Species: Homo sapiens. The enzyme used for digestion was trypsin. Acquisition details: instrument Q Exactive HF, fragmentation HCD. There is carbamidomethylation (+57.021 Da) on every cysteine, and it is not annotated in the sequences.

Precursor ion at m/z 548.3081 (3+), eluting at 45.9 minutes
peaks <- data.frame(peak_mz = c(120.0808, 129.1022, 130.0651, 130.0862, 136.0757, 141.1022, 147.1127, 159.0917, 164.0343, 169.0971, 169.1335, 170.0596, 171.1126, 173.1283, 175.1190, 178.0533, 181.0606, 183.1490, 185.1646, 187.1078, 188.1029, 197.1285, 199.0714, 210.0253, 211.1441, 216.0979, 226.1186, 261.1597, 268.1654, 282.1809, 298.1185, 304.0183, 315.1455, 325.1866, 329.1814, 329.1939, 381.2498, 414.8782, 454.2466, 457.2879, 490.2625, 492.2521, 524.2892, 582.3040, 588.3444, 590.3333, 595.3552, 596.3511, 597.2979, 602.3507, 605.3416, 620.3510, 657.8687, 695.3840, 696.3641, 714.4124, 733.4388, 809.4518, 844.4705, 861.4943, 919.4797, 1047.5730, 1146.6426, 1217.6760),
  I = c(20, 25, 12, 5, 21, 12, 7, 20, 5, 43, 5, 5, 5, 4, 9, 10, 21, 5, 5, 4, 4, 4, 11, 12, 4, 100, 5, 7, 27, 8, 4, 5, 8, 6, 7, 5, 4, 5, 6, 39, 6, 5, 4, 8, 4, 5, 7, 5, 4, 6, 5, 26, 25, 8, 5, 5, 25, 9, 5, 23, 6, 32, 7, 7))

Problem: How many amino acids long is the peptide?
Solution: Residues: 14.

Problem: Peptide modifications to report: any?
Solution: No, nothing to report.

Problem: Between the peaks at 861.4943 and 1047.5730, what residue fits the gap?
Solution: A residue mass of 186.0793, that of tryptophan (W), matches the observed gap of 186.0787.

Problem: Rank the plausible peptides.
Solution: SQLPAVWQLYPGRK
Estimated confidence: 0.99

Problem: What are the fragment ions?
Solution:
147.1127 → y1
457.2879 → y4
620.3510 → y5
733.4388 → y6
861.4943 → y7
1047.5730 → y8
524.2892 → y8 2+
1146.6426 → y9
1217.6760 → y10
657.8687 → y11 2+
714.4124 → y12 2+
216.0979 → b2
329.1814 → b3
129.1022 → y1-H2O
130.0862 → y1-NH3
844.4705 → y7-NH3
199.0714 → b2-NH3
188.1029 → a2
141.1022 → PA-CO internal
169.0971 → PA internal
171.1126 → AV internal
183.1490 → LP-CO internal
211.1441 → LP internal
268.1654 → PAV internal
282.1809 → LPA internal
315.1455 → WQ internal
381.2498 → LPAV internal
454.2466 → PAVW internal
582.3040 → PAVWQ internal
695.3840 → PAVWQL internal
136.0757 → immonium Y
159.0917 → immonium W

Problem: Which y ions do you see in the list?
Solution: y1, y4, y5, y6, y7, y8, y9, y10, y11 and y12.

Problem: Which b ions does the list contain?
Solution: b2 and b3.

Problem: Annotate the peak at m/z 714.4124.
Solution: m/z 714.4124: y12 2+, the last 12 residues (LPAVWQLYPGRK), charge 2+.

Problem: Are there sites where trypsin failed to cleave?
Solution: Yes, 1; the enzyme did not cut after R13.